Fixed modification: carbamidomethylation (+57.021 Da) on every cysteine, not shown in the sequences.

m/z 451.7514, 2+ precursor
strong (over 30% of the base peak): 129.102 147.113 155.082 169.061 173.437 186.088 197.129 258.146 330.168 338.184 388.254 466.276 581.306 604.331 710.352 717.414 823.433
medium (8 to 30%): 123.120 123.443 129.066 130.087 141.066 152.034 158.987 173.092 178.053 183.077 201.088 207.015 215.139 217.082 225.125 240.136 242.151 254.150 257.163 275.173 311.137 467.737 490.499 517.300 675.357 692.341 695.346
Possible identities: {"GQLSELQK": "near certain"}
Mods: none; Formula: C38H67N11O14; Mass error: +1.5 ppm; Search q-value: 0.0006; Precursor neutral mass: 901.488 Da
Fragment matches:
y5	604.33
b2	186.09
y6	717.41
b2-NH3	169.06
int. LSE	330.17
y2-NH3	258.15
y1-H2O	129.10
y1	147.11
y3	388.25
y2	275.17
y1-NH3	130.09
y2-H2O	257.16
y4	517.30

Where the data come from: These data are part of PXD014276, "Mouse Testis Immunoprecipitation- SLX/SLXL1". Organism(s): Mus musculus. Sample details: material: testis lysate; treatment: SLX/SLXL1 antibody immunoprecipitation. Proteins were proteolysed with trypsin. Fragmented by HCD.